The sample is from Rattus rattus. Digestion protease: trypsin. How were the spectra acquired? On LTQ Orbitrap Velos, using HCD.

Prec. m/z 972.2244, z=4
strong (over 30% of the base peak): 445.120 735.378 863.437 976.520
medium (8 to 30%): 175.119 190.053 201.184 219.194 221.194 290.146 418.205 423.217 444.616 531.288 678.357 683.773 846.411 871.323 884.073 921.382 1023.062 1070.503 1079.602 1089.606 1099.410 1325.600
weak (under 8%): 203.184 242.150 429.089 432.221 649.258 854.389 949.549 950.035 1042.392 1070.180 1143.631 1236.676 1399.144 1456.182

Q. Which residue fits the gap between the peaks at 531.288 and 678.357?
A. Measured gap 147.069 versus residue mass 147.068: a match to phenylalanine (F).

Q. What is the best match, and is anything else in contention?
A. [Acetyl]-M[Oxidation]DGSGDHLGGGGPTSSEQIM[Oxidation]K[iTRAQ8plex]TGAFLLQGFIQDR
Posterior probability: 99%
Other possibilities: none found

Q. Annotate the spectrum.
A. 175.119: y1 +R, 290.146: y2 +D, 418.205: y3 +Q, 531.288: y4 +I, 678.357: y5 +F, 735.378: y6 +G, 863.437: y7 +Q, 432.221: y7(2+), 976.520: y8 +L, 1089.606: y9 +L, 1236.676: y10 +F, 949.549: y14(2+), 1023.062: y15(2+) +M[Oxidation], 1079.602: y16(2+) +I, 1143.631: y17(2+) +Q, 190.053: b1 +[Acetyl]-M[Oxidation], 871.323: b8, 1042.392: b11 +GGG, 1099.410: b12 +G, 649.258: b14(2+) +PT, 921.382: b19(2+), 1325.600: b24(2+), 884.073: b24(3+), 1399.144: b25(2+) +F, 1070.180: b29(3+), 846.411: y7-NH3, 423.217: y7-H2O(2+), 683.773: b15-H2O(2+), 242.150: int(QI), 1070.503: b29(3+)+i

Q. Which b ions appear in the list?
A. b1, b8, b11, b12, b14, b19, b24, b25 and b29.

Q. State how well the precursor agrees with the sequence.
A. Calc. m/z 972.2227, error +1.8 ppm.

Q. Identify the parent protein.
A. Apoptosis regulator BAX (rCG_54570, A6JB36, Rattus norvegicus), residues 1 to 34.